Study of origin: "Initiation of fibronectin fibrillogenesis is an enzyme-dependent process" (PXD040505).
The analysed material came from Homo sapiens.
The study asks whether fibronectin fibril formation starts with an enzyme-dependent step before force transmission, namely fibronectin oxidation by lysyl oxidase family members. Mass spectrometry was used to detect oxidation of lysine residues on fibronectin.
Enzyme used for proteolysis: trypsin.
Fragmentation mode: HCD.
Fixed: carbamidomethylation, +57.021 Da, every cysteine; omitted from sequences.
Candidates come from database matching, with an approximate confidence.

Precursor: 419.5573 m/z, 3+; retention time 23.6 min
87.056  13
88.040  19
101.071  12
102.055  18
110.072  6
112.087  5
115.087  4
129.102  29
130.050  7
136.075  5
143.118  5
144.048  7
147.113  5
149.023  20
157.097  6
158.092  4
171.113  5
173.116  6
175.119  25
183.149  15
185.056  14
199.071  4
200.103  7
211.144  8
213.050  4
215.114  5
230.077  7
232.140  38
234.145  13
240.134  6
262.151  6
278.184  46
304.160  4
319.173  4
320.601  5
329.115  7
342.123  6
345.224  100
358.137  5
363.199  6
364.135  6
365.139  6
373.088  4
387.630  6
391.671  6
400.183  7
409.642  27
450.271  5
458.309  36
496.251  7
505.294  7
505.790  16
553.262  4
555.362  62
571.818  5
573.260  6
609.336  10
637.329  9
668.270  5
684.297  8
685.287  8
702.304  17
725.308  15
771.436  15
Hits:
- NN(deam)QKSEPLIGR - more likely than not, 65%
- N(deam)NQKSEPLIGR - less likely, 35%
These differ only in where the modification sits.
Protein's organism: Homo sapiens | Neutral mass: 1255.650 Da
Annotated peaks (best match): 87.056 -> a1; 101.071 -> immonium Q; 102.055 -> immonium E; 112.087 -> immonium R-NH3; 143.118 -> int. IG-CO; 158.092 -> y1-NH3; 171.113 -> int. IG; 173.116 -> y3++; 175.119 -> y1; 183.149 -> int. PL-CO; 211.144 -> int. PL; 213.050 -> b2-NH3; 215.114 -> y2-NH3; 230.077 -> b2; 232.140 -> y2; 278.184 -> y5++; 345.224 -> y3; 358.137 -> b3; 391.671 -> b7-NH3++; 400.183 -> b7++; 450.271 -> y8++; 458.309 -> y4; 505.294 -> y9-H2O++; 505.790 -> y9-NH3++; 555.362 -> y5; 571.818 -> y10++; 573.260 -> b5; 684.297 -> b6-H2O; 702.304 -> b6; 771.436 -> y7